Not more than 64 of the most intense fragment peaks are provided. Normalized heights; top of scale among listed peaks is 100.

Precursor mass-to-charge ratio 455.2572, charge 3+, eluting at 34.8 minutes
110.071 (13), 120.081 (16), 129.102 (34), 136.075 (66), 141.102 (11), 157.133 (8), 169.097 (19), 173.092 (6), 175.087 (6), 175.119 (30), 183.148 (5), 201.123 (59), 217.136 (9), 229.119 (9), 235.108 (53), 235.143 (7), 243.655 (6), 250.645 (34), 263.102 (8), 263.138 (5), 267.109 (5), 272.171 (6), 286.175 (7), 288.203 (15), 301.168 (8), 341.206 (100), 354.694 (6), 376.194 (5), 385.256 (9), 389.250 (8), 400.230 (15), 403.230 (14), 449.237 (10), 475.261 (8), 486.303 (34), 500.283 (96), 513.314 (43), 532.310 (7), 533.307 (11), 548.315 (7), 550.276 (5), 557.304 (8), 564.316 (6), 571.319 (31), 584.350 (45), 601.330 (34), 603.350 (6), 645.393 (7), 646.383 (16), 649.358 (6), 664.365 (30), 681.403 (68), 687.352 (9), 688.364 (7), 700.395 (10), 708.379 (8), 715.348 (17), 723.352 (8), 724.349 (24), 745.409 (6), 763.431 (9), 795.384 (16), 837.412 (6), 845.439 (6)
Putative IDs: {"SKTALYVTPLDR": "90%"}
PTMs: none; Elemental formula: C61H102N16O19; Precursor mass error: -0.7 ppm; Share of listed intensity explained: 29%; Bonds covered: 5 of 11; Organism: Homo sapiens; Measured neutral mass: 1362.750 Da; Residues the ladder does not order: S1-Y6, L10-D11
Peak assignments: {"175.119": "y1", "403.230": "y3", "500.283": "y4", "250.645": "y4++", "601.330": "y5", "301.168": "y5++", "700.395": "y6", "664.365": "b6", "763.431": "b7", "286.175": "int. TAL", "449.237": "int. TALY", "136.075": "imm(Y)"}

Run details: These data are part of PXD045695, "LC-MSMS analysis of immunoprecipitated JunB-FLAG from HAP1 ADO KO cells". The sample was obtained from Homo sapiens. Experimental condition: strain: HAP1; material: cells; genotype: ADO knockout, transfected with JUNB-FLAG plasmid; health: chronic myelogenous leukemia derived cell line; treatment: non-targeting control siRNA; dose: 25 nM siRNA; medium: IMDM; extract: JUNB-FLAG immunoprecipitation (Flag-Trap), Arg-C digest. Instrument = Orbitrap Eclipse; fragmentation = HCD.